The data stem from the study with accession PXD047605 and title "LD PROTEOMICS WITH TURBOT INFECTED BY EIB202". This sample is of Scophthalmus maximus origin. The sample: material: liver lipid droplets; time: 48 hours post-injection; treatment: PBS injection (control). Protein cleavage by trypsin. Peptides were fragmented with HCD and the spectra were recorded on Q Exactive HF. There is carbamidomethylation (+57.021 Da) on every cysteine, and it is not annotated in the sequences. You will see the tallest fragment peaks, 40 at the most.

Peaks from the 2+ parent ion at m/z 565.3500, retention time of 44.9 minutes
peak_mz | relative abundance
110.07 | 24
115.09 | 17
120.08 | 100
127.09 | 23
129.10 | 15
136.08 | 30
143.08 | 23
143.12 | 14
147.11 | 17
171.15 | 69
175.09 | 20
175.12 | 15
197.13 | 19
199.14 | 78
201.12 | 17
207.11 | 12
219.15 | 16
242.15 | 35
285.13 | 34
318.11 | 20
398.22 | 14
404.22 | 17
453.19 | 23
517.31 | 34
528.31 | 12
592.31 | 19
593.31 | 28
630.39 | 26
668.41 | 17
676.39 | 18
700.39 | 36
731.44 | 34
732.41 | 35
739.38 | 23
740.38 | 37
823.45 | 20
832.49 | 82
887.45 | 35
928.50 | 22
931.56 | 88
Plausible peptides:
* VVVTTLLTAGR, 99%
Modifications: none
Chemical formula: C50H92N14O15
Error: -1.1 ppm
Backbone bonds with an ion: 7 of 10
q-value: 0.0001
Observed mass: 1128.685 Da
Order taken from the database: T8-G10
Fragment ions: y1 = 175.12, y4 = 404.22, y5 = 517.31, y6 = 630.39, y7 = 731.44, y8 = 832.49, y9 = 931.56, b2 = 199.14, a2 = 171.15
Likely co-fragmented peptide: AAVFFGGLAM[+15.9949]K/2 at m/z 564.30, with b2 = 143.08, y1 = 147.11, b3 = 242.15, y6 = 592.31, b6 = 593.31, y7 = 739.38